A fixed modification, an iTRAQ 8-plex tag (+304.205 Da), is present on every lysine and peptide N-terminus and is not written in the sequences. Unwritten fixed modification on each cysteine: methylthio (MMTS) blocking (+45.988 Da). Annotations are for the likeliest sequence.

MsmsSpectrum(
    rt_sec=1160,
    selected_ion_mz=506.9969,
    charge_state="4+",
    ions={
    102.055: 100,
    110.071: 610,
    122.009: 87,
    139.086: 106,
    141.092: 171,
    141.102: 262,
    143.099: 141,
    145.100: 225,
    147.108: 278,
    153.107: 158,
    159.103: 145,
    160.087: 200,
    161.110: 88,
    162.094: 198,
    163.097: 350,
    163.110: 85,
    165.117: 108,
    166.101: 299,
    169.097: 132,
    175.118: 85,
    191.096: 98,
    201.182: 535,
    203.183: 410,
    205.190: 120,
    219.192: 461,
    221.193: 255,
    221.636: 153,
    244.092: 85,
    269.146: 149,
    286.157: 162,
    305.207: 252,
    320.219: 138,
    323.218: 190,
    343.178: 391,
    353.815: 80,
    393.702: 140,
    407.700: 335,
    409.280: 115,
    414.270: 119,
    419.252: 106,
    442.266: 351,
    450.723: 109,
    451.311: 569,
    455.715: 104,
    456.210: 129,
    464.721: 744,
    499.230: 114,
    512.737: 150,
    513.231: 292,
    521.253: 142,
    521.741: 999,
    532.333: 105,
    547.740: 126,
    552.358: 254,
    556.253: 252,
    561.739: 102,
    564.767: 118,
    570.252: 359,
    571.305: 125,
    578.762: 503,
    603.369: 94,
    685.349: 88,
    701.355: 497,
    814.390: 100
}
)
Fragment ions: 521.741 [b6++], 464.721 [b5++], 110.071 [imm H], 451.311 [y1], 578.762 [b7++], 701.355 [y3], 343.178 [b3++], 570.252 [b7-NH3++], 442.266 [b1], 407.700 [b4++], 513.231 [b6-NH3++], 141.102 [int PA-CO], 552.358 [y2], 305.207 [intact tag], 286.157 [b2++], 221.636 [b1++], 512.737 [b6-H2O++], 169.097 [int PA], 456.210 [b5-NH3++], 571.305 [b2], 414.270 [a1], 455.715 [b5-H2O++], 814.390 [b4], 102.055 [imm E], 685.349 [b3], 244.092 [int EN]
Best hit: HENENNNPACTK
Assignment confidence: 0.99
Other candidates: none
Theoretical neutral mass: 2023.9665 Da
Precursor error: -4.0 ppm
Intensity explained: 54%
Bond coverage: 10 of 11
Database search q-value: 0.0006
Order not fixed by the main ion series: P8-A9

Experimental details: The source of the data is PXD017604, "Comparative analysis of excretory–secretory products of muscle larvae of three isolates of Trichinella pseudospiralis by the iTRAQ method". The sample analysed here came from Trichinella pseudospiralis. Proteolysis: trypsin. These spectra were measured on Q Exactive.